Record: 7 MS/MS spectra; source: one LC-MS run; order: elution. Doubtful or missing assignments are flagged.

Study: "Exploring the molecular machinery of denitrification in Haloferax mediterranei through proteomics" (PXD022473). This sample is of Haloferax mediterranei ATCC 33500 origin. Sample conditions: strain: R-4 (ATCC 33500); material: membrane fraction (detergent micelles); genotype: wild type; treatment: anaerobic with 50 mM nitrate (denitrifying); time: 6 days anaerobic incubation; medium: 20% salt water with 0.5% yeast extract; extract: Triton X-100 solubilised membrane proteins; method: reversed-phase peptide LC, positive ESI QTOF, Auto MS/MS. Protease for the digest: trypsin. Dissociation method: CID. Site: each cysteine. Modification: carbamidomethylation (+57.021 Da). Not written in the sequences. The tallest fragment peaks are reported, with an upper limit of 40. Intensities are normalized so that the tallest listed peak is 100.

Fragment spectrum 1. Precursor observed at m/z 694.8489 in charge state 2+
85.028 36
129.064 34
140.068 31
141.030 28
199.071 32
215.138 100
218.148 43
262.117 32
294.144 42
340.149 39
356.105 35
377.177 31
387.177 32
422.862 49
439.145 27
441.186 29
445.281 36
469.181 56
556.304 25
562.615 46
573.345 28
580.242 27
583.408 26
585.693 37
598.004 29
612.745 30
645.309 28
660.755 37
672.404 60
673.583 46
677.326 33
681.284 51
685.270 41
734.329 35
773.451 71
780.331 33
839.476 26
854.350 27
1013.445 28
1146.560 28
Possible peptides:
1. EIS(+27.99)EETVQINAK (70%)
2. (+27.99)-EISEETVQINAK (15%)
The doubt is over which residue is modified.
Ion assignments for the leading candidate:
| m/z | ion |
|---|---|
| 215.138 | a2 |
| 773.451 | y7 |
| 672.404 | y6 |
| 218.148 | y2 |
| 340.149 | b3-H2O |
| 445.281 | y4 |
| 1146.560 | y10 |
| 573.345 | y5 |
| 556.304 | y5-NH3 |

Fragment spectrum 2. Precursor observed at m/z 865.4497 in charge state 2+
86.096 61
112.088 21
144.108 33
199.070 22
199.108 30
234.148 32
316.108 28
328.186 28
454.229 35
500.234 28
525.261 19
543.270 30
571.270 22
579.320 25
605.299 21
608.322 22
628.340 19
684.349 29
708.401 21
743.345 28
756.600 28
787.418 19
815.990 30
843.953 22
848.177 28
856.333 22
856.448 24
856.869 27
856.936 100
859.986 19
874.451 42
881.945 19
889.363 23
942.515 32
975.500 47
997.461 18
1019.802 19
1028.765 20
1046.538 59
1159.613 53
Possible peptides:
1. (+27.99)-ASEIAALATSPDELVSK (55%)
2. AS(+27.99)EIAALATSPDELVSK (30%)
The doubt is over which residue is modified.
Ion assignments for the leading candidate:
| m/z | ion |
|---|---|
| 856.936 | precursor-NH3^2+ |
| 86.096 | imm(L/I) |
| 1046.538 | y10 |
| 1159.613 | y11 |
| 975.500 | y9 |
| 874.451 | y8 |
| 234.148 | y2 |
| 684.349 | b7 |
| 500.234 | b5 |
| 316.108 | b3 |
| 856.448 | b9 |
| 571.270 | b6 |
| 787.418 | y7 |

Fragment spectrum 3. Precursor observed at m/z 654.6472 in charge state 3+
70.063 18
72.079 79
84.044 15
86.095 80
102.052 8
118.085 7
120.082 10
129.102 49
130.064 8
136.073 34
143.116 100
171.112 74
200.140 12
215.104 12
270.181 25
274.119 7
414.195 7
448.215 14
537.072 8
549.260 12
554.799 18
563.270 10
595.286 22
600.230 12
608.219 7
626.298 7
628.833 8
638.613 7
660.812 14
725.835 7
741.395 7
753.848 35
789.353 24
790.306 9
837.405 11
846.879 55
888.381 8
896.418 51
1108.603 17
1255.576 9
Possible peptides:
1. AVVDAGEINAYEIFSGER + a sodium ion in place of a proton (+21.982 Da) (site open) (40%)
Ion assignments:
| m/z | ion |
|---|---|
| 143.116 | a2 |
| 86.095 | imm(L/I) |
| 72.079 | imm(V) |
| 171.112 | b2 |
| 846.879 | y15^2+ |
| 896.418 | y16^2+ |
| 753.848 | y13^2+ |
| 136.073 | imm(Y) |
| 270.181 | b3 |
| 789.353 | y14^2+ |
| 595.286 | y5 |
| 84.044 | imm(E-H2O) |
| 660.812 | y11^2+ |
| 448.215 | y4 |
| 215.104 | internal VD |
| 120.082 | imm(F) |

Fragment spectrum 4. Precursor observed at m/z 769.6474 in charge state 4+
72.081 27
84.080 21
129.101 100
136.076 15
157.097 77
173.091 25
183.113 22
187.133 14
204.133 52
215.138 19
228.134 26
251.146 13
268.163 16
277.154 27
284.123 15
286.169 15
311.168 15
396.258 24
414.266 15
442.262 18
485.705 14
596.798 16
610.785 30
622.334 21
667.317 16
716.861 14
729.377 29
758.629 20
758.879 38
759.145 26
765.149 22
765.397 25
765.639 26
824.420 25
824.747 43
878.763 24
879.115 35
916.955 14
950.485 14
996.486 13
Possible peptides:
1. GVATLYPETIHIVTLADTGVEKPADLEGK with a calcium ion in place of two protons (+37.947 Da); the site is not settled (40%)
Ion assignments:
| m/z | ion |
|---|---|
| 129.101 | a2 |
| 157.097 | b2 |
| 204.133 | y2 |
| 824.747 | y23^3+ 13C |
| 610.785 | b11^2+ |
| 729.377 | y7 |
| 72.081 | imm(V) |
| 277.154 | internal LY |
| 228.134 | b3 |
| 173.091 | internal AT |
| 765.397 | precursor-NH3^4+ |
| 824.420 | y23^3+ |
| 878.763 | y24^3+ |
| 765.149 | precursor-H2O^4+ |
| 84.080 | imm(K-NH3) |
| 622.334 | y12^2+ |
| 215.138 | internal TL |
| 442.262 | b5 |
| 667.317 | b12^2+ |
| 136.076 | imm(Y) |
| 284.123 | internal PAD |
| 311.168 | b4-H2O |
| 916.955 | b17^2+ |
| 716.861 | b13^2+ |

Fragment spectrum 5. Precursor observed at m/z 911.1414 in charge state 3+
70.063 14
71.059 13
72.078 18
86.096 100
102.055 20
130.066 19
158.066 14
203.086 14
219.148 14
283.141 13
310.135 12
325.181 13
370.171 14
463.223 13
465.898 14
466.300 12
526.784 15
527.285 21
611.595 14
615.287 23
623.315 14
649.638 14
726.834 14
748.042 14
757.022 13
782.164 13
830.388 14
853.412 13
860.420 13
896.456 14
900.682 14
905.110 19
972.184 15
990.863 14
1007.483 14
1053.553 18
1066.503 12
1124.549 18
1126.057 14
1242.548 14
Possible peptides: no peptide assigned

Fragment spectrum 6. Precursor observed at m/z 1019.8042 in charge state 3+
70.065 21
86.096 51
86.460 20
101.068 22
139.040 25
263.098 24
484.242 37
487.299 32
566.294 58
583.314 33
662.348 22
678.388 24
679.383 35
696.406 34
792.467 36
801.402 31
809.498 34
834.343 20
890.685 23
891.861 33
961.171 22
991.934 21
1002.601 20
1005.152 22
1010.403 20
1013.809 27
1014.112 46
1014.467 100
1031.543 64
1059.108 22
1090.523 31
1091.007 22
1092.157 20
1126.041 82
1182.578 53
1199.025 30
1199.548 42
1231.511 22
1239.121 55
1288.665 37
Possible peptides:
1. DFLDGLPEALEEYHDMITSNEILQAR and a potassium ion in place of a proton (+37.956 Da), position not fixed by the fragments (40%)
Ion assignments:
| m/z | ion |
|---|---|
| 1031.543 | y9 |
| 1182.578 | b11-H2O |
| 86.096 | imm(L/I) |
| 1014.112 | precursor-NH3^3+ |
| 891.861 | b15^2+ |
| 487.299 | y4 |
| 1199.025 | y20^2+ |
| 1013.809 | precursor-H2O^3+ |
| 263.098 | b2 |
| 70.065 | imm(P) |
| 834.343 | b14^2+ |

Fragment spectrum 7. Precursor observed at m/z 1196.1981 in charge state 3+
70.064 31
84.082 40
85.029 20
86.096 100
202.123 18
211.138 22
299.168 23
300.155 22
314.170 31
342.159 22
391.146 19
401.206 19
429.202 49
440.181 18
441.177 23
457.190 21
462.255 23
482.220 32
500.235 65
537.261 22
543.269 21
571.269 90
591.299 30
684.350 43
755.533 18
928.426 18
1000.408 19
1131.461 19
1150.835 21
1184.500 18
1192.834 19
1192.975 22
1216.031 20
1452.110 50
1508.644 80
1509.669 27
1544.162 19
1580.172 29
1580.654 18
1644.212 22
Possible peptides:
1. ADIEAAIEDVEAVLEDDDASTDELEDVTEDLSK, carrying a sodium ion in place of a proton (+21.982 Da) at an undetermined site (40%)
Ion assignments:
| m/z | ion |
|---|---|
| 86.096 | imm(L/I) |
| 571.269 | b6 |
| 1508.644 | y27^2+ |
| 500.235 | b5 |
| 1452.110 | y26^2+ |
| 429.202 | b4 |
| 684.350 | b7 |
| 84.082 | imm(K-NH3) |
| 482.220 | b5-H2O |
| 314.170 | internal IEA |
| 591.299 | y5 |
| 462.255 | y4 |
| 300.155 | b3 |
| 1644.212 | y30^2+ |
| 1216.031 | y22^2+ |
| 1544.162 | y28^2+ |
| 401.206 | a4 |
| 928.426 | b9 |